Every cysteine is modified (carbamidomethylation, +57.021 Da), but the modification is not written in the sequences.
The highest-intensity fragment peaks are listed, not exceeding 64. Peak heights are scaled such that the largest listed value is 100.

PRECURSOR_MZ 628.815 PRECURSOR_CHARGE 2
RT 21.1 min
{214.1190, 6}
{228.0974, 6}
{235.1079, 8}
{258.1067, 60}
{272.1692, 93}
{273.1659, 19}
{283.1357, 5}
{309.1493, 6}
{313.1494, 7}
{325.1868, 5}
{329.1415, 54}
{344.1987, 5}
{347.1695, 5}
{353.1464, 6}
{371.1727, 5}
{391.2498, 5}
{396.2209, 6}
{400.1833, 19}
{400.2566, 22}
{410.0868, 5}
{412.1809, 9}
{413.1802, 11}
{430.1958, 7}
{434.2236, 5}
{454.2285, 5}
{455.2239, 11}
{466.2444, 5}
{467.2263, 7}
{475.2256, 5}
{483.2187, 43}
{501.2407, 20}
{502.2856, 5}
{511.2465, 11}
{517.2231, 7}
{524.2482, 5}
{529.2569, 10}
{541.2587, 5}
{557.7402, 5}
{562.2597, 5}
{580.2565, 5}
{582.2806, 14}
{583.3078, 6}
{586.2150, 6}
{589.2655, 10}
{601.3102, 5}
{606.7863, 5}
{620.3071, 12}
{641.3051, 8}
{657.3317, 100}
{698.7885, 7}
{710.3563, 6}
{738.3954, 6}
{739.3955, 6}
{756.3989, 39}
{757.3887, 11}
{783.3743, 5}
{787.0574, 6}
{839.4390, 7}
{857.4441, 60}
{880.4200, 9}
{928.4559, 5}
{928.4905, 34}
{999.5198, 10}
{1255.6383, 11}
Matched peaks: y2 = 272.1692, y4 = 501.2407, y8 = 857.4441, y9 = 928.4905, y10 = 999.5198, b3 = 258.1067, b4 = 329.1415, b5 = 400.1833, b8 = 657.3317, b9 = 756.3989, y7-H2O = 738.3954, y8-H2O = 839.4390, b6-H2O = 483.2187, b7-H2O = 582.2806, parent-NH3^2+ = 620.3071, int VN = 214.1190
Proposed peptide: ADAAATVGVNDPR
Confidence: 0.99
Modifications: none
Theoretical neutral mass: 1255.6157 Da
Matched intensity: 63%
Bond coverage: 6 of 12
Species: Caulobacter vibrioides

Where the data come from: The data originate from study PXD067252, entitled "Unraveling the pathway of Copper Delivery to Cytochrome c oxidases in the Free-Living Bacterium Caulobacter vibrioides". The analysed material came from Caulobacter vibrioides NA1000. Sample conditions: strain: NA1000; material: whole cells. The protease here was trypsin. The instrument in this experiment was timsTOF Pro.